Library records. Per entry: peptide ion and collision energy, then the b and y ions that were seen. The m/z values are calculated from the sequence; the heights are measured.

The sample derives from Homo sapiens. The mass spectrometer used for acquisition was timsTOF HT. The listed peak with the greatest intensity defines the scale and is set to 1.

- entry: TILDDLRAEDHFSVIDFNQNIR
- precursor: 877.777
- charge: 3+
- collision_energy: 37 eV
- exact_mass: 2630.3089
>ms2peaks
328.2231 <0.25> "b3", 402.2459 <0.28> "y3", 449.7533 <0.41> "b8++", 530.3045 <0.22> "y4", 558.2770 <0.31> "b5",
640.3175 <1.00> "b11++", 644.3475 <0.28> "y5", 676.8515 <0.35> "y11++", 713.8517 <0.74> "b12++", 745.3810 <0.43> "y12++",
757.3677 <0.49> "b13++", 791.4158 <0.37> "y6", 802.8944 <0.36> "y13++", 806.9019 <0.45> "b14++", 827.4622 <0.25> "b7",
863.4440 <0.20> "b15++", 867.4157 <0.38> "y14++", 906.4428 <0.88> "y7", 920.9574 <0.72> "b16++", 994.4916 <0.53> "b17++",
1019.5269 <0.53> "y8", 1037.5269 <0.34> "y17++", 1051.5131 <0.38> "b18++", 1115.5424 <0.34> "b19++", 1118.5953 <0.47> "y9",
1142.5688 <0.41> "b10", 1152.5538 <0.59> "y19++", 1205.6273 <0.53> "y10", 1209.0958 <0.25> "y20++", 1229.1058 <0.37> "b21++",
1279.6277 <0.19> "b11"

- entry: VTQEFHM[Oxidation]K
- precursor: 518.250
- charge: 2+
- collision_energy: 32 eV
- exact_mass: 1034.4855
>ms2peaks
294.1482 <0.31> "y2", 431.2071 <0.39> "y3", 578.2755 <0.70> "y4", 707.3181 <1.00> "y5", 742.3519 <0.29> "b6",
835.3767 <0.52> "y6", 936.4244 <0.63> "y7"

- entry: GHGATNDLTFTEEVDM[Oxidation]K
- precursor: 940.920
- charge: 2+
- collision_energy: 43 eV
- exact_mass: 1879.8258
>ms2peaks
294.1482 <1.00> "y2", 323.1462 <0.49> "b4", 409.1751 <0.42> "y3", 508.2436 <0.40> "y4", 637.2861 <0.42> "y5",
766.3287 <0.34> "y6", 766.3478 <0.49> "b8", 867.3764 <0.29> "y7", 867.3955 <0.67> "b9", 1014.4448 <0.34> "y8",
1244.5542 <0.54> "b12", 1587.6921 <0.48> "b15", 1686.7527 <0.99> "y15"

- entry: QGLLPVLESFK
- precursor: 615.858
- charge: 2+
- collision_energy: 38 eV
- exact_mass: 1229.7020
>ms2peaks
294.1812 <0.08> "y2", 299.1714 <0.34> "b3", 381.2133 <0.29> "y3", 412.2554 <0.03> "b4", 509.3082 <0.01> "b5",
510.2558 <0.13> "y4", 608.3766 <0.01> "b6", 623.3399 <0.21> "y5", 721.4607 <0.01> "b7", 722.4083 <0.15> "y6",
819.4611 <1.00> "y7", 850.5033 <0.01> "b8", 932.5452 <0.06> "y8", 937.5353 <0.01> "b9", 1045.6292 <0.08> "y9",
1084.6038 <0.01> "b10", 1102.6506 <0.05> "y10"

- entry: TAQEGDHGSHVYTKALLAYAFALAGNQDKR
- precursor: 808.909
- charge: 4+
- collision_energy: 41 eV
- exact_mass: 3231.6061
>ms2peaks
430.1932 <0.60> "b4", 546.2994 <0.60> "y4", 595.8174 <0.31> "y11++", 602.2416 <0.93> "b6", 660.3423 <0.40> "y5",
717.3638 <0.42> "y6", 739.3005 <0.83> "b7", 756.3473 <0.47> "b14++", 769.4097 <0.56> "y14++", 788.4009 <0.43> "y7",
791.8658 <0.33> "b15++", 796.3220 <0.48> "b8", 901.4850 <0.63> "y8", 972.5221 <0.56> "y9", 1022.0002 <1.00> "b19++",
1057.5187 <0.96> "b20++", 1119.5906 <0.67> "y10", 1190.6277 <0.58> "y11", 1353.6909 <0.32> "y12"

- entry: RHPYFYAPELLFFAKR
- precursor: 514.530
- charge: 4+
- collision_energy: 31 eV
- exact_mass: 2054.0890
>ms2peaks
196.1137 <0.02> "b3++", 261.1634 <0.04> "y4++", 277.6453 <0.05> "b4++", 294.1673 <0.29> "b2", 303.2139 <0.07> "y2",
334.6976 <0.04> "y5++", 351.1795 <0.15> "b5++", 374.2510 <0.29> "y3", 391.2201 <0.06> "b3", 391.2396 <0.03> "y6++",
432.7112 <0.24> "b6++", 447.7816 <0.03> "y7++", 468.2298 <0.18> "b7++", 512.3029 <0.02> "y8++", 516.7562 <0.04> "b8++",
521.3195 <0.53> "y4", 554.2834 <0.26> "b4", 560.8293 <0.08> "y9++", 581.2775 <0.07> "b9++", 596.3478 <0.03> "y10++",
637.8195 <0.02> "b10++", 668.3879 <1.00> "y5", 677.8795 <0.01> "y11++", 694.3615 <0.01> "b11++", 701.3518 <0.37> "b5",
751.4138 <0.01> "y12++", 781.4719 <0.48> "y6", 864.4152 <0.26> "b6", 894.5560 <0.18> "y7", 935.4523 <0.36> "b7",
1023.5986 <0.12> "y8", 1032.5050 <0.01> "b8", 1120.6514 <0.12> "y9", 1161.5476 <0.02> "b9", 1191.6885 <0.05> "y10",
1274.6317 <0.02> "b10", 1354.7518 <0.01> "y11", 1387.7157 <0.01> "b11", 1501.8202 <0.01> "y12"

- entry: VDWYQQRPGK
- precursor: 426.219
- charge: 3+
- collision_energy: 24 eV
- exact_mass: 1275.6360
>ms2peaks
357.2063 <0.24> "y6++", 438.7379 <0.49> "y7++", 457.2881 <0.31> "y4", 531.7776 <0.52> "y8++", 585.3467 <0.41> "y5",
589.2911 <0.40> "y9++", 713.4053 <1.00> "y6", 876.4686 <0.15> "y7"

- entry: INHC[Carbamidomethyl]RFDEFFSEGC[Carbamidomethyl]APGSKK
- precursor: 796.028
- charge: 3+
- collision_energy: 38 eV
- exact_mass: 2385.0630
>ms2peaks
228.1343 <0.31> "b2", 275.2078 <0.87> "y2", 374.1945 <0.66> "y7++", 419.2613 <0.41> "y4", 467.2266 <0.46> "y9++",
472.2138 <0.78> "b7++", 510.7426 <0.66> "y10++", 516.3140 <0.42> "y5", 536.7351 <1.00> "b8++", 587.3511 <0.42> "y6",
610.2693 <0.65> "b9++", 657.8110 <0.66> "y12++", 681.3250 <0.58> "b5", 683.8035 <0.93> "b10++", 727.3195 <0.46> "b11++",
747.3818 <0.40> "y7", 791.8408 <0.64> "b12++", 804.4033 <0.29> "y8", 828.3934 <0.42> "b6", 900.3669 <0.79> "b14++",
933.4459 <0.44> "y9", 935.8854 <0.51> "b15++", 943.4203 <0.38> "b7", 1020.4778 <0.68> "y10", 1072.4629 <0.54> "b8",
1079.9753 <0.30> "y18++", 1136.9967 <0.85> "y19++", 1219.5312 <0.32> "b9", 1453.6317 <0.47> "b11"

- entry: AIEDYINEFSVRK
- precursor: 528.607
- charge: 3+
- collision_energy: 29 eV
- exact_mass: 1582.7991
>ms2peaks
303.2139 <0.15> "y2", 402.2823 <0.17> "y3", 429.1980 <0.20> "b4", 440.2378 <0.39> "y7++", 489.3144 <0.50> "y4",
496.7798 <0.31> "y8++", 578.3115 <0.12> "y9++", 592.2613 <0.22> "b5", 635.8250 <0.73> "y10++", 636.3828 <0.43> "y5",
700.3463 <0.46> "y11++", 705.3454 <0.07> "b6", 756.8883 <0.09> "y12++", 765.4254 <0.40> "y6", 819.3883 <0.15> "b7",
879.4683 <1.00> "y7", 992.5524 <0.12> "y8", 1155.6157 <0.14> "y9", 1270.6426 <0.14> "y10"

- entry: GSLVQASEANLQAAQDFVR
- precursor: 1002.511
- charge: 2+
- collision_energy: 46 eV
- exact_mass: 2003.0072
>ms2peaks
258.1448 <0.56> "b3", 274.1874 <0.16> "y2", 357.2133 <0.71> "b4", 421.2558 <0.68> "y3", 485.2718 <0.56> "b5",
536.2827 <0.63> "y4", 556.3090 <0.96> "b6", 643.3409 <0.27> "b7", 664.3413 <0.71> "y5", 735.3784 <0.61> "y6",
772.3835 <0.19> "b8", 806.4155 <1.00> "y7", 843.4207 <0.63> "b9", 934.4741 <0.72> "y8", 957.4636 <0.22> "b10",
1047.5582 <0.83> "y9", 1070.5476 <0.20> "b11", 1161.6011 <0.65> "y10", 1198.6062 <0.15> "b12", 1232.6382 <0.31> "y11",
1269.6433 <0.20> "b13", 1340.6804 <0.16> "b14", 1361.6808 <0.15> "y12", 1448.7129 <0.32> "y13", 1519.7500 <0.27> "y14",
1647.8085 <0.15> "y15"

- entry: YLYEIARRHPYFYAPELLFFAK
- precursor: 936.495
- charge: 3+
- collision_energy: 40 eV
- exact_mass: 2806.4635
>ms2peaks
365.2183 <1.00> "y3", 512.2867 <0.99> "y4", 533.2957 <0.32> "b8++", 601.8251 <0.51> "b9++", 738.4549 <0.43> "y6",
867.4975 <0.45> "y7", 909.4829 <0.52> "b7", 922.4676 <0.64> "b14++", 970.9940 <0.66> "b15++", 1035.5153 <0.46> "b16++",
1065.5840 <0.37> "b8", 1092.0573 <0.76> "b17++", 1148.5994 <0.72> "b18++", 1198.6506 <0.26> "y10", 1222.1335 <0.51> "b19++",
1295.6677 <0.42> "b20++", 1331.1863 <0.56> "b21++"

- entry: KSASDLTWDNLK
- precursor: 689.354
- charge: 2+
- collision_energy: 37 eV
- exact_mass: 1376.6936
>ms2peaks
260.1969 <0.59> "y2", 287.1714 <0.65> "b3", 374.2398 <0.71> "y3", 489.2667 <0.52> "y4", 602.3144 <0.30> "b6",
675.3461 <0.36> "y5", 703.3621 <1.00> "b7", 776.3937 <0.60> "y6", 889.4414 <0.30> "b8", 889.4778 <0.48> "y7",
1004.4683 <0.63> "b9", 1004.5048 <0.23> "y8", 1091.5367 <0.71> "y9", 1118.5112 <0.28> "b10", 1162.5739 <0.27> "y10",
1249.6060 <0.47> "y11"